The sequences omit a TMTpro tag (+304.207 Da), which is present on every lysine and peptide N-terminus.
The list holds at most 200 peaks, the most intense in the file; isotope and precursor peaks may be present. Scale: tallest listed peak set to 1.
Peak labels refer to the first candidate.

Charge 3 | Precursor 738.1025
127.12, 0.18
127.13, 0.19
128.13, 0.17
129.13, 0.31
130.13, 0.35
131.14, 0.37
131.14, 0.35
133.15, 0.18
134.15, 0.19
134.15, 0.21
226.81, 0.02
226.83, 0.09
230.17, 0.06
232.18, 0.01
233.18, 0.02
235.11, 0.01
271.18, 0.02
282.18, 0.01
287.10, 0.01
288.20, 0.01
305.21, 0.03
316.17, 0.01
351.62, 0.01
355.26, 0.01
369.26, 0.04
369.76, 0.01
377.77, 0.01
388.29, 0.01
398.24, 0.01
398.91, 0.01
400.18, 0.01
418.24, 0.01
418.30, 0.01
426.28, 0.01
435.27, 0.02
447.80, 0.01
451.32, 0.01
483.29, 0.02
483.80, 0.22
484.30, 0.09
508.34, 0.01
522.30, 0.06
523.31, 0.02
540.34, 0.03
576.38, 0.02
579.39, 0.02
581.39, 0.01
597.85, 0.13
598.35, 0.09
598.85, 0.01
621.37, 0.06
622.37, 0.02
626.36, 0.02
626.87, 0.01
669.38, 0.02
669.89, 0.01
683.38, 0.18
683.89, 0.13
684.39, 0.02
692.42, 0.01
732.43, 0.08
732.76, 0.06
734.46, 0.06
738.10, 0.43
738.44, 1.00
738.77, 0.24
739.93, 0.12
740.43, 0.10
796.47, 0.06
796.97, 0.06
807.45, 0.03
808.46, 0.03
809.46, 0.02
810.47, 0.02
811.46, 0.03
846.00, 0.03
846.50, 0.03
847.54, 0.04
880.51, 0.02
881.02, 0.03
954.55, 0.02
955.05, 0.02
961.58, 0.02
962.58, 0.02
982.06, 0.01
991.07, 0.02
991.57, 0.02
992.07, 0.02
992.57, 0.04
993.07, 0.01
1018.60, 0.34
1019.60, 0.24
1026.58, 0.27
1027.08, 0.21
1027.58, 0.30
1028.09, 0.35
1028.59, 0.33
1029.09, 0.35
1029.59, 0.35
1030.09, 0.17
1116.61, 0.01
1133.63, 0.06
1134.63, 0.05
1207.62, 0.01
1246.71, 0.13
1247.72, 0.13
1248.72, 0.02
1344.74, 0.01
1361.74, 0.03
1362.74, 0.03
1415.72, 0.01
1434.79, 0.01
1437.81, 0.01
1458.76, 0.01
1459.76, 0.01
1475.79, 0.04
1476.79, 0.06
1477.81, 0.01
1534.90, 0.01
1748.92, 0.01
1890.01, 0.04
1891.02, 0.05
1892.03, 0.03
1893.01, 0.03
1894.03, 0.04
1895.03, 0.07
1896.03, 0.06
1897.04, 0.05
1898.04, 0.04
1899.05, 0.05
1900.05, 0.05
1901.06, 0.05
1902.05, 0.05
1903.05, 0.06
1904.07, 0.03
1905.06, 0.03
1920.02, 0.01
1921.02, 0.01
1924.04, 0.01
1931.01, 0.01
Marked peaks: 288.20 y2 +IR, 435.27 y3 +F, 522.30 y4 +S, 621.37 y5 +V, 734.46 y6 +L, 847.54 y7 +I, 961.58 y8 +N, 1018.60 y9 +G, 1133.63 y10 +D, 1246.71 y11 +L, 1361.74 y12 +D, 1475.79 y13 +N, 369.26 b1^2+ +K, 426.28 b2^2+ +N, 483.80 b3^2+ +D, 540.34 b4^2+ +L, 597.85 b5^2+ +D, 626.36 b6^2+ +G, 683.38 b7^2+ +N, 739.93 b8^2+ +I, 796.47 b9^2+ +L, 846.00 b10^2+ +V, 271.18 y2-NH3, 418.24 y3-NH3, 1116.61 y10-NH3, 1458.76 y13-NH3, 880.51 b11-H2O^2+, 954.55 b12-NH3^2+, 732.43 prec-NH3^3+, 738.10 prec^3+, 235.11 int. SF, 287.10 int. DGN, 398.24 int. GNIL, 400.18 int. LDGN, 305.21 intact tag, 127.12 reporter, 127.13 reporter, 128.13 reporter, 129.13 reporter, 130.13 reporter, 131.14 reporter, 131.14 reporter, 133.15 reporter, 134.15 reporter, 134.15 reporter, 369.76 b1^2+ 13C, 484.30 b3^2+ 13C, 523.31 y4 13C, 598.35 b5^2+ 13C, 598.85 b5^2+ 13C2, 622.37 y5 13C, 626.87 b6^2+ 13C, 683.89 b7^2+ 13C, 684.39 b7^2+ 13C2, 732.76 prec-NH3^3+ 13C, 738.44 prec^3+ 13C, 738.77 prec^3+ 13C2, 740.43 b8^2+ 13C, 796.97 b9^2+ 13C, 846.50 b10^2+ 13C, 881.02 b11-H2O^2+ 13C, 955.05 b12-NH3^2+ 13C, 962.58 y8 13C, 1019.60 y9 13C, 1134.63 y10 13C, 1247.72 y11 13C, 1248.72 y11 13C2, 1362.74 y12 13C, 1459.76 y13-NH3 13C, 1476.79 y13 13C
Candidate sequences:
1. KNDLDGNILVSFIR (99%)
Modifications: only the fixed ones | Monoisotopic mass: 2211.2872 Da | Share of listed intensity explained: 66% | Backbone bonds with an ion: 12 of 13 | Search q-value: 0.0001 | From protein: Putative periplasmic protease (Bd1271, Q6MNI3) | Protein positions: 220-233 | Observed mass: 2211.286 Da

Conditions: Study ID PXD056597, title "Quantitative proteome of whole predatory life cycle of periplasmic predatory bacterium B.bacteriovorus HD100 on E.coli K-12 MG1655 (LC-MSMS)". Biological source: Bdellovibrio bacteriovorus HD100. Sample details: strain: HD100 and K-12 MG1655; material: cell pellet; genotype: wild type; medium: Ca/HEPES buffer. Protease used: trypsin. The experiment used Orbitrap Fusion Lumos as its mass spectrometer.